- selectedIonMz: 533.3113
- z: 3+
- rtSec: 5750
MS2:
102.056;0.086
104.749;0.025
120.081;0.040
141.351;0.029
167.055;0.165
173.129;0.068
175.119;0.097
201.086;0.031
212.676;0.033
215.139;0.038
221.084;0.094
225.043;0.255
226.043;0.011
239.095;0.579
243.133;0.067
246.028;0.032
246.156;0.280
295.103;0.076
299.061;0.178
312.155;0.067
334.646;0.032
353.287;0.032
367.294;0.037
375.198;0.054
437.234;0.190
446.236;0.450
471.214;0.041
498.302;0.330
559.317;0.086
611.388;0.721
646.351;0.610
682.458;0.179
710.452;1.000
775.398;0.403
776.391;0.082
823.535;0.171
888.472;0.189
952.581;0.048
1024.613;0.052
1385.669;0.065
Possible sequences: {"RIVELVLESLAEAR": 0.99}
Modified residues: none | Theoretical neutral mass: 1596.9199 Da | Mass error: -4.9 ppm | Observed mass: 1596.912 Da | Residues the ladder does not order: R1-E4
Identified fragments:
y1 +R 175.12
y2 +A 246.16
y3 +E 375.20
y4 +A 446.24
y5 +L 559.32
y6 +S 646.35
y7 +E 775.40
y8 +L 888.47
b4 498.30
b5 +L 611.39
b6 +V 710.45
b7 +L 823.54
b8 +E 952.58
a6 682.46
int AE 201.09
int EL-CO 215.14
int EL 243.13
Imm-E 102.06

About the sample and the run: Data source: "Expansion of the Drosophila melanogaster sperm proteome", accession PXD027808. Sample: Drosophila melanogaster. Sample conditions: strain: w1118; material: sperm from seminal vesicles; time: 7 days old; medium: cornmeal medium. Digest: trypsin. The measurements were made on Q Exactive.